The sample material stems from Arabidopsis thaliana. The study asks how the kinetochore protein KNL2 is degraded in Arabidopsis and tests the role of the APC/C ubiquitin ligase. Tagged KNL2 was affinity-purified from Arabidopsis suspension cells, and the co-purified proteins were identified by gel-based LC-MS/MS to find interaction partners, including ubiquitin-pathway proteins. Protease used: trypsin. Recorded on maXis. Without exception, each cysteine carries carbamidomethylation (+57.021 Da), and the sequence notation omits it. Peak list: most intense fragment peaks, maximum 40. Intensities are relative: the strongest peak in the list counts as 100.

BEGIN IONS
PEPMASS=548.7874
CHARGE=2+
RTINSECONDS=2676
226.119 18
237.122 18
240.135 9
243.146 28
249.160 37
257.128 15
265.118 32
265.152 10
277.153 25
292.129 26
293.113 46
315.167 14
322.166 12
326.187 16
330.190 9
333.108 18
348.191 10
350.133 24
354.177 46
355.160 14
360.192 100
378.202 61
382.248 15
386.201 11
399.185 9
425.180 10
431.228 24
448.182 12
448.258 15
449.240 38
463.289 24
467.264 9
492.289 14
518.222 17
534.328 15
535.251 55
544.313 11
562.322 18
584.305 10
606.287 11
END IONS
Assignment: ITYIAPAGQY
ID confidence: more likely than not, 75%
Observed mass: 1095.560 Da
Peaks accounted for: b3-H2O+ (360.19) | b3+ (378.20) | y5+ (535.25) | int(PAGQ) (354.18) | y2-NH3+ (293.11) | int(TYIA) (449.24) | y2-H2O+ (292.13) | y3-NH3+ (350.13) | int(PAG) (226.12) | b5+ (562.32) | y5-NH3+ (518.22) | a5+ (534.33) | b5-H2O+ (544.31) | y6+ (606.29) | int(YIA) (348.19) | int(APA) (240.14)